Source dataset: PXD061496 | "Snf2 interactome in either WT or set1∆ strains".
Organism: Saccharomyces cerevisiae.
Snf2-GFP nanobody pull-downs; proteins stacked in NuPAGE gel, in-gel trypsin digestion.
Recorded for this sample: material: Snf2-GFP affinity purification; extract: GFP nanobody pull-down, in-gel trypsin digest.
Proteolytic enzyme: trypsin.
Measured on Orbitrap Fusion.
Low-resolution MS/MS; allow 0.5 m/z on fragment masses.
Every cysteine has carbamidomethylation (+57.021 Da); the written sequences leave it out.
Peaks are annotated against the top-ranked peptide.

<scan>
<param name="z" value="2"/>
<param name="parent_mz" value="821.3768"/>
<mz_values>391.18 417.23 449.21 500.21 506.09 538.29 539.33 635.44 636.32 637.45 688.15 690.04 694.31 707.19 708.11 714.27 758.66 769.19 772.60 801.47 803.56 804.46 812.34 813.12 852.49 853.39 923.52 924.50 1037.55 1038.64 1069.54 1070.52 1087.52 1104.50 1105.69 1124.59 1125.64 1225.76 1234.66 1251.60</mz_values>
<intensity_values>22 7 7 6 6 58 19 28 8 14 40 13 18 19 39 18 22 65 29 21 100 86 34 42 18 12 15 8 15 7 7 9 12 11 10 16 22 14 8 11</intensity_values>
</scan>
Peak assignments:
391.18: y3
538.29: y4
637.45: y5
852.49: y7
923.52: y8
1037.55: y9
1124.59: y10
1225.76: y11
417.23: b4
1104.50: b11
1251.60: b12
500.21: b5-H2O
1087.52: b11-NH3
1234.66: b12-NH3
812.34: p-H2O++
539.33: y4 isotope
853.39: y7 isotope
924.50: y8 isotope
1038.64: y9 isotope
Peptide candidates: {"TNNSTSNANTVFSER": "confident"}
Molecular formula: C65H104N22O28 | Error: +0.0 ppm | Matched intensity: 33% | Cleavages seen: 8 of 14 | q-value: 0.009 | Species: Saccharomyces cerevisiae | Residues whose order the peaks leave open: T1-S4, N9-T10, S13-R15